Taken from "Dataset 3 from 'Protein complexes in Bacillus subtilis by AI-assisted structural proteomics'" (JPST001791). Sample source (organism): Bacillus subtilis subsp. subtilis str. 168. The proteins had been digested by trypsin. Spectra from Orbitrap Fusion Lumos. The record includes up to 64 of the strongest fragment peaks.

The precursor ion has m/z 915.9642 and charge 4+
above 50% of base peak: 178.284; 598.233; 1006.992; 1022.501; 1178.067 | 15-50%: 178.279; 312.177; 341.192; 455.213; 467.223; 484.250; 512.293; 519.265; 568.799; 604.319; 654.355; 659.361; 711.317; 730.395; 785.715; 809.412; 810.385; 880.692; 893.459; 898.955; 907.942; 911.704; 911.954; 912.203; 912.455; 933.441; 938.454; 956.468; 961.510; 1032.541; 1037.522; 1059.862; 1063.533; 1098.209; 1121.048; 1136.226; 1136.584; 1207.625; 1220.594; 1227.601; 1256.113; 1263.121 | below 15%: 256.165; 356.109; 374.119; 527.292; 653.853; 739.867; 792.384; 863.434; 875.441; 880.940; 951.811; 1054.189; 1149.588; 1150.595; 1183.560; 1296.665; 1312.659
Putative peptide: AALNNPEVEVVAVNDLTDANMLAHLLQYDSVHGK 0.99
PTMs: none | Monoisotopic mass: 3659.8254 Da | Explained intensity: 51% | Cleavages seen: 18 of 33 | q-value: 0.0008 | Protein: Glyceraldehyde-3-phosphate dehydrogenase 1 (gapA, P09124) | Taxon: Bacillus subtilis | Residues the ladder does not order: A1-L3, P6-V8, N20-A23, H24-L26, Q27-D29, S30-V31, H32-K34
Fragment assignments: {"y3": 341.192, "y5": 527.292, "y8": 933.441, "y8++": 467.223, "y11": 1296.665, "y15++": 863.434, "y16++": 898.955, "y17++": 956.468, "y18++": 1006.992, "y19++": 1063.533, "y20++": 1121.048, "y21++": 1178.067, "y21+++": 785.715, "y22++": 1227.601, "y23++": 1263.121, "y24++": 1312.659, "y24+++": 875.441, "y29+++": 1059.862, "b3": 256.165, "b5": 484.250, "b8": 809.412, "b9": 938.454, "b10": 1037.522, "b11": 1136.584, "b12": 1207.625, "b8-NH3": 792.384, "precursor-NH3++++": 911.704, "internal PEVE": 455.213, "precursor-NH3++++ M+1": 911.954, "precursor-NH3++++ M+2": 912.203, "precursor-NH3++++ M+3": 912.455}